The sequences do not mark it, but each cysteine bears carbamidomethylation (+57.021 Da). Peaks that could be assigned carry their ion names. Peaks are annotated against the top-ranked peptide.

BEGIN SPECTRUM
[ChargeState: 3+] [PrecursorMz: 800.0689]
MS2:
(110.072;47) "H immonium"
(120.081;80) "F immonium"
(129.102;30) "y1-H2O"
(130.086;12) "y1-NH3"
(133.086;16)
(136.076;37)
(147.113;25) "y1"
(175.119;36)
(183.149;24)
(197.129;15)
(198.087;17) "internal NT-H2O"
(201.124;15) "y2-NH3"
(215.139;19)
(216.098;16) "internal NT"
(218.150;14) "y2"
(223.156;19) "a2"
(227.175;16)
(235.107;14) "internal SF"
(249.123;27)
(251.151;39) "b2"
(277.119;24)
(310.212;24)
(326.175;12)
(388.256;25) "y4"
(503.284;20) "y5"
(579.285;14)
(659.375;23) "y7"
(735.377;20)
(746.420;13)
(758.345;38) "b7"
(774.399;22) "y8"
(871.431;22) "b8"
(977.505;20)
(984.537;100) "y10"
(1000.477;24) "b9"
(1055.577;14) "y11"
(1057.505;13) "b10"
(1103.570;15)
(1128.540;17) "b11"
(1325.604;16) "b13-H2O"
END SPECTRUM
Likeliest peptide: HLSFGTDIEGANTAPLDGVN(+0.98)GIAK
How sure: 99%
Monoisotopic mass: 2397.1812 Da
Intensity explained: 67%
Observed mass: 2397.185 Da

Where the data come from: The study's record names Spodoptera frugiperda and Trichoplusia ni. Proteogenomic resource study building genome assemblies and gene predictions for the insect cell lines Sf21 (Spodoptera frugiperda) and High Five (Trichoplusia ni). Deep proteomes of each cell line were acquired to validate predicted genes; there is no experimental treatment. Experimental condition: strain: Sf21; material: cells; extract: tryptic peptides, high pH reversed-phase prefractionated; method: MaxQuant Andromeda peak list, HCD FTMS. Peptides were generated by digestion with trypsin. Fragments with a clear isotope pattern were recalculated as singly charged ions.